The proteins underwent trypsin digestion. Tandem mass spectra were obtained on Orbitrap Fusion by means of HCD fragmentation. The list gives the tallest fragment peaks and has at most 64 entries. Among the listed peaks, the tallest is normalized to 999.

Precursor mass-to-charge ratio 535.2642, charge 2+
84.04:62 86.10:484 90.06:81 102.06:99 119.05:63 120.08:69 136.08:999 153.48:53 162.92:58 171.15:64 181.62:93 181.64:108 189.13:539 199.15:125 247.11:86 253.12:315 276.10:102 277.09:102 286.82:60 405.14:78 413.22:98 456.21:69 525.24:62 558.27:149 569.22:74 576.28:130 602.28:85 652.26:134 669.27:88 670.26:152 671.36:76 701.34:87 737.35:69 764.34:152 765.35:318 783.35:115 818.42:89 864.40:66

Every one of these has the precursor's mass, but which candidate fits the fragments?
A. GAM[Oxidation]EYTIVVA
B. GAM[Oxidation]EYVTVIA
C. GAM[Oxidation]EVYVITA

The answer is GAM[Oxidation]EYTIVVA, option A. Matched b and y ions by option: 5 for A, 3 for B and 3 for C.

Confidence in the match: 99%
Matched peaks: {"84.04": "immonium E-18", "86.10": "immonium L/I", "90.06": "y1", "102.06": "immonium E", "136.08": "immonium Y", "189.13": "y2", "199.15": "internal VV", "276.10": "b3", "277.09": "internal M[Oxidation]E", "405.14": "b4", "669.27": "b6", "764.34": "b7-18"}